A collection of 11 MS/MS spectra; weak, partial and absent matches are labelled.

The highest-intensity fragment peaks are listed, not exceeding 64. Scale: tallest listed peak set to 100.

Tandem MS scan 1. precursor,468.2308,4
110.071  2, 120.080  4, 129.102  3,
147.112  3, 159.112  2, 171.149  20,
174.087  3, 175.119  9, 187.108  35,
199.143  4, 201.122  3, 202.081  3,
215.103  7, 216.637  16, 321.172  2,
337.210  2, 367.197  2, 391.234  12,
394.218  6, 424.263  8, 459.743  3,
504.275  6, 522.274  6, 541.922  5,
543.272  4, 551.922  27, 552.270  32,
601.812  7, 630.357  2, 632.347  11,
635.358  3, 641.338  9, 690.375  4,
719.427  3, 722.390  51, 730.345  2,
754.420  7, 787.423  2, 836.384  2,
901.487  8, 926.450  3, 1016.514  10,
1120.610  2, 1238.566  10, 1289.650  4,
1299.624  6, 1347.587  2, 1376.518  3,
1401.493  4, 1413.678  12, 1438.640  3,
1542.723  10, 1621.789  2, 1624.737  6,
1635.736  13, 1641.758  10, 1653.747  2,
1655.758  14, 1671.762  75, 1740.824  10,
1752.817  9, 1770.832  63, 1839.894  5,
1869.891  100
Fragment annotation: imm F (120.080), a2 (171.149), y1 (175.119), b2 (199.143), y3²⁺ (216.637), y5 (632.347), y6-NH3 (730.345), y14²⁺ (836.384), y9 (1120.610), b11 (1238.566), b13 (1438.640), y13 (1542.723), y14-H2O (1653.747), y14 (1671.762), y15-H2O (1752.817), y15 (1770.832), parent (1869.891)
Assignment: VVEEAPSIFLDAETRR and a calcium ion in place of two protons (+37.947 Da), position not fixed by the fragments [90%]
From protein: Propionyl-CoA carboxylase alpha chain, mitochondrial (PCCA, P05165)

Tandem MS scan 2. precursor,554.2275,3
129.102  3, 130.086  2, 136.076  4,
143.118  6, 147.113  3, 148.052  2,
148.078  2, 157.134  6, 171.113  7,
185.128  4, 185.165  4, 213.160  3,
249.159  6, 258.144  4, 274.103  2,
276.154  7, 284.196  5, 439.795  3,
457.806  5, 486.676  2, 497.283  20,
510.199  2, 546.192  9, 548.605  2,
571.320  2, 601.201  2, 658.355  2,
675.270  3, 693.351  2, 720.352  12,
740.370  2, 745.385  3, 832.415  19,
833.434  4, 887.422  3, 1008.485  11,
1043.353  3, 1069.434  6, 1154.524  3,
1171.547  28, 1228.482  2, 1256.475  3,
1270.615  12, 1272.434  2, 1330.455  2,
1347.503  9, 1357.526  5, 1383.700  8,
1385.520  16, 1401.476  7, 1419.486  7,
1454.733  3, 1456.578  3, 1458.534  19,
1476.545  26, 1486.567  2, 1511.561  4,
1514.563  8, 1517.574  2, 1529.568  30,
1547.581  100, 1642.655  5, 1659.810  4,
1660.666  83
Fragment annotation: none made
Assignment: not identified

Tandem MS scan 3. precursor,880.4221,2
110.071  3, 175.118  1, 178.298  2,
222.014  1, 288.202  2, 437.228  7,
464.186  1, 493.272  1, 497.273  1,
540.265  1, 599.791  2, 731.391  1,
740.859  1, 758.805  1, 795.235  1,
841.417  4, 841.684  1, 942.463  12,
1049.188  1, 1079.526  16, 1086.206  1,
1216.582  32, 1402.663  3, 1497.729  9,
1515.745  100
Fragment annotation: none made
Assignment: no reliable match

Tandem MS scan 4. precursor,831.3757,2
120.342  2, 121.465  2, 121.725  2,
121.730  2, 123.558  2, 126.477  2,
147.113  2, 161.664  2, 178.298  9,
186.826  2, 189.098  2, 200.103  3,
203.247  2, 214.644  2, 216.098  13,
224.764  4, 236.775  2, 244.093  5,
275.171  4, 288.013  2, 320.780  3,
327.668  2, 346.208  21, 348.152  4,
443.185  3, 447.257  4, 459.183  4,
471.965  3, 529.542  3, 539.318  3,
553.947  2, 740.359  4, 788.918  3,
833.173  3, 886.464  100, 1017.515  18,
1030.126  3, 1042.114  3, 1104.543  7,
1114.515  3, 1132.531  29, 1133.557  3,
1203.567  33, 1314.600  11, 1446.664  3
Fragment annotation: y1 (147.113), int. QA (200.103), b2 (216.098), int. DQ (244.093), y2 (275.171), y3 (346.208), b4 (459.183), y8 (886.464), y10-H2O (1114.515), y10 (1132.531), y11 (1203.567), y12-NH3 (1314.600), y13 (1446.664)
Assignment: NTDQAS[Formyl]MPENTVAQK [90%]
Mass error: +0.4 ppm; Explained intensity: 68%; From protein: Myosin-10 (MYH10, P35580)

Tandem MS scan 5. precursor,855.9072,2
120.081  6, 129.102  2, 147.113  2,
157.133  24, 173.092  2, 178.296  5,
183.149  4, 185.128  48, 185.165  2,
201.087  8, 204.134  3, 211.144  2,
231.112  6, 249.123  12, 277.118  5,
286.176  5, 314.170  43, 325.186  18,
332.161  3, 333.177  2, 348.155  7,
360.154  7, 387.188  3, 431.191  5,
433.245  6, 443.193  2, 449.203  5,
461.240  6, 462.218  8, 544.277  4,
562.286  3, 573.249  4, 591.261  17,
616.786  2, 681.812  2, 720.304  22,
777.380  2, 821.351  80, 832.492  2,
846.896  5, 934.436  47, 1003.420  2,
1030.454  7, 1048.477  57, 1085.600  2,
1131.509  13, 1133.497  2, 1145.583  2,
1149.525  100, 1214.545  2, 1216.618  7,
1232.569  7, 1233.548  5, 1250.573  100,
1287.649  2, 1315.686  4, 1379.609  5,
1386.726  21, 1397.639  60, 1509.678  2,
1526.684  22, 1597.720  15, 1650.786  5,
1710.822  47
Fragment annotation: imm F (120.081), y1-H2O (129.102), y1 (147.113), a2 (157.133), int. AE-CO (173.092), b2 (185.128), int. AE (201.087), int. FT-H2O (231.112), int. FT (249.123), int. EF (277.118), a3 (286.176), b3 (314.170), y2 (333.177), int. AEF (348.155), a4 (433.245), int. AEFT (449.203), b4 (461.240), y3 (462.218), b5-H2O (544.277), b5 (562.286), y4-H2O (573.249), y4 (591.261), y10-H2O²⁺ (616.786), y5 (720.304), b7 (777.380), y6 (821.351), parent-H2O²⁺ (846.896), y7 (934.436), y8 (1048.477), y9-H2O (1131.509), y9 (1149.525), b11-NH3 (1232.569), y10-NH3 (1233.548), y10 (1250.573), y11 (1397.639), y12 (1526.684), y13 (1597.720)
Assignment: IAEFTTNLTEEEE[Carbamidomethyl]K [70%]

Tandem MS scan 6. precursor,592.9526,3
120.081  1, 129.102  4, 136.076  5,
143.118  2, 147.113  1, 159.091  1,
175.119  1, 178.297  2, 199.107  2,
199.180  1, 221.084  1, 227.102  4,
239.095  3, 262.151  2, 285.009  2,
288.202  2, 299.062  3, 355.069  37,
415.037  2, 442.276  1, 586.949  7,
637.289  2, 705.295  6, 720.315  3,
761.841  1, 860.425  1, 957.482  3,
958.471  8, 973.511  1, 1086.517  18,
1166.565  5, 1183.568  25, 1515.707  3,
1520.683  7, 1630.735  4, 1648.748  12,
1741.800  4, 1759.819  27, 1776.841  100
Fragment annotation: b2-H2O²⁺ (120.081), y1 (175.119), y2 (262.151), parent-H2O³⁺ (586.949), b10²⁺ (637.289), b12 (1515.707), y12 (1520.683), y13-H2O (1630.735), y13 (1648.748), parent (1776.841)
Assignment: KQELEEILHDLESR, carrying a calcium ion in place of two protons (+37.947 Da) at an undetermined site [40%]

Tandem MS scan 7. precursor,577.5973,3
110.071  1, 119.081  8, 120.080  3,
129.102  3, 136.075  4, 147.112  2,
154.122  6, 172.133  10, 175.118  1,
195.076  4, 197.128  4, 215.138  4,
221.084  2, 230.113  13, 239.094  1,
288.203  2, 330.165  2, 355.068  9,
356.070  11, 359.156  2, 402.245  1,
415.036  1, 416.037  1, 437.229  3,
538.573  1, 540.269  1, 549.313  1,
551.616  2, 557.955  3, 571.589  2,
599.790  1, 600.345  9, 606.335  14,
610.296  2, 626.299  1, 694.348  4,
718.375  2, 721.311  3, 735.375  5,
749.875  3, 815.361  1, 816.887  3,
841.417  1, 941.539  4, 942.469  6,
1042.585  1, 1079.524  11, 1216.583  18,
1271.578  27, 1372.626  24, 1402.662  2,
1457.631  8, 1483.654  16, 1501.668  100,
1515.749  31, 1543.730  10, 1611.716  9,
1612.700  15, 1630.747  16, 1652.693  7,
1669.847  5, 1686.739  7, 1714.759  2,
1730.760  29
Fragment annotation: imm F (120.080), y1 (175.118), b2 (230.113), b3 (359.156), y3 (402.245), y4 (549.313), parent-H2O³⁺ (571.589), y5 (606.335), y14²⁺ (815.361), y11 (1271.578), y12 (1372.626), y13-H2O (1483.654), y13 (1501.668), y14-H2O (1611.716), y14-NH3 (1612.700)
Assignment: TQETPSAQMEGFLNR and a sodium ion in place of a proton (+21.982 Da), position not fixed by the fragments [90%]
From protein: Spectrin beta chain, non-erythrocytic 1 (SPTBN1, Q01082)

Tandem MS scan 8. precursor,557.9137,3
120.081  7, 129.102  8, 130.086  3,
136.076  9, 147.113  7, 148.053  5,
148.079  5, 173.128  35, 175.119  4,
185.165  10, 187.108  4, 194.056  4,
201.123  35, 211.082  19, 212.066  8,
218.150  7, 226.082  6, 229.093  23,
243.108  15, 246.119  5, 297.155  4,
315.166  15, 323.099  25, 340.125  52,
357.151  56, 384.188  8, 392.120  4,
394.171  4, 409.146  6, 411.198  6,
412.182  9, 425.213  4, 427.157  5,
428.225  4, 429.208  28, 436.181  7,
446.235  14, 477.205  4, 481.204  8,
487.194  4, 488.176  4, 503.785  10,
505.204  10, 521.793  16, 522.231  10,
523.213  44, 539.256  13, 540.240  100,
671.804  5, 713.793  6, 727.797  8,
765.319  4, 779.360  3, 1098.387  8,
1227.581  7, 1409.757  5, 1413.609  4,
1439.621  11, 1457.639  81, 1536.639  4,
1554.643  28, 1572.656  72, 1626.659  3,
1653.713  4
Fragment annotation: none made
Assignment: no confident match

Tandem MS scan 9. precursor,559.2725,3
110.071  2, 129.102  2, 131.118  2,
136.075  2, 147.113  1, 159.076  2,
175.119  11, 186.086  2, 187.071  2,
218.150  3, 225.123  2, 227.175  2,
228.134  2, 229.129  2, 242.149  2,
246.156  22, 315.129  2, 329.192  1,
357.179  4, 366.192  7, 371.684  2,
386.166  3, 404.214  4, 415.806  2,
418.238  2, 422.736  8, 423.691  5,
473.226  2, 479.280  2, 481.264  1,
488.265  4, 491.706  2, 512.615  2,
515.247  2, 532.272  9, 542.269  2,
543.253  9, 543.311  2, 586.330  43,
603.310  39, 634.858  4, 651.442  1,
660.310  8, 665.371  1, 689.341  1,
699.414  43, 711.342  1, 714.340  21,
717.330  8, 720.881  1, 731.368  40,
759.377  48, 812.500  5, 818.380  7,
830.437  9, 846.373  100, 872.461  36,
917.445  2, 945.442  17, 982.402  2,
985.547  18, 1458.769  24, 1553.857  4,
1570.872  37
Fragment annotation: y1-H2O (129.102), y1 (147.113), int. TG (159.076), int. GE (187.071), y2 (218.150), int. VQ (228.134), int. AQS[Formyl] (315.129), y7-H2O²⁺ (357.179), int. AQS[Formyl]A (386.166), y4 (404.214), b7²⁺ (423.691), b8²⁺ (473.226), y5-NH3 (515.247), y5 (532.272), y6 (603.310), b5 (660.310), a6 (689.341), y7-NH3 (714.340), b6 (717.330), y7 (731.368), a7 (818.380), y8 (830.437), b7 (846.373), a8 (917.445), b8 (945.442)
Assignment: SRWETGEVQAQS[Formyl]AAK [85%]
Mass error: -0.3 ppm; Explained intensity: 45%; From protein: Lymphocyte-specific protein 1 (LSP1, P33241)

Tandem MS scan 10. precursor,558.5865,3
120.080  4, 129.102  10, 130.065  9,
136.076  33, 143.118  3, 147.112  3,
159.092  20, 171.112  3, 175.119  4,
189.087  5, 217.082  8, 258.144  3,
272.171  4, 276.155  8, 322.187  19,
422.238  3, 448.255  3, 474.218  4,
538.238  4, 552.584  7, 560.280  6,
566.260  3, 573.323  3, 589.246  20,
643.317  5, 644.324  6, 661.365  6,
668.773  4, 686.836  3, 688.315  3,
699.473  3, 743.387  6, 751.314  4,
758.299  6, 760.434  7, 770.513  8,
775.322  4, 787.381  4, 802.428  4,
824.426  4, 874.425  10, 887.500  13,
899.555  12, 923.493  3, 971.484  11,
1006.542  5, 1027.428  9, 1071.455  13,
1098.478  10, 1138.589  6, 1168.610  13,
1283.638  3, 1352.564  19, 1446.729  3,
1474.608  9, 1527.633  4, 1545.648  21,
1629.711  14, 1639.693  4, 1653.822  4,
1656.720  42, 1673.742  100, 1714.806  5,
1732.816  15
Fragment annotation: none made
Assignment: unknown

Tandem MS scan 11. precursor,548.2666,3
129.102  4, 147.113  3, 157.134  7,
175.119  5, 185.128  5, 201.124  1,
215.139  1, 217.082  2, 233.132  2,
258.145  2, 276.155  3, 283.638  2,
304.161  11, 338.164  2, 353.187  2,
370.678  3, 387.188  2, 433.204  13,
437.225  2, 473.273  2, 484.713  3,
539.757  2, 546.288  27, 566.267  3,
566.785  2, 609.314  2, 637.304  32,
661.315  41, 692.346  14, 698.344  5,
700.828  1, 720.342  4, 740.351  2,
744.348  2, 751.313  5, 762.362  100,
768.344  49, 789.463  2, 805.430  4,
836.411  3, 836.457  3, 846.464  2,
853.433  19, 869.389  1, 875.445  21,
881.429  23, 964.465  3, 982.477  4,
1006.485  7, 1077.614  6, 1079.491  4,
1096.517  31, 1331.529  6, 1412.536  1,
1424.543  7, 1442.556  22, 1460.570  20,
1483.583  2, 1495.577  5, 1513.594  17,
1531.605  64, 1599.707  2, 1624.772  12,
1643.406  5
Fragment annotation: y1 (175.119), int. IT (215.139), int. TD (217.082), b4²⁺ (283.638), y2 (304.161), y3 (433.204), b3 (437.225), y4 (546.288), b4 (566.267), b5 (637.304), y5 (661.315), y11²⁺ (700.828), a6 (740.351), y6-H2O (744.348), b6-NH3 (751.313), y6 (762.362), b6 (768.344), a7 (853.433), y7 (875.445), b7 (881.429), b8-H2O (964.465), b8 (982.477), y8 (1006.485), b9-H2O (1079.491)
Assignment: NKH[Carbamidomethyl]EAMITDLEER [55%]; alternatively [Carbamidomethyl]-NKHEAMITDLEER [15%]

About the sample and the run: Sample: Homo sapiens. The digest was prepared with trypsin. Measured on Orbitrap Fusion Lumos. The software merged each recognised isotope cluster into one peak at charge 1.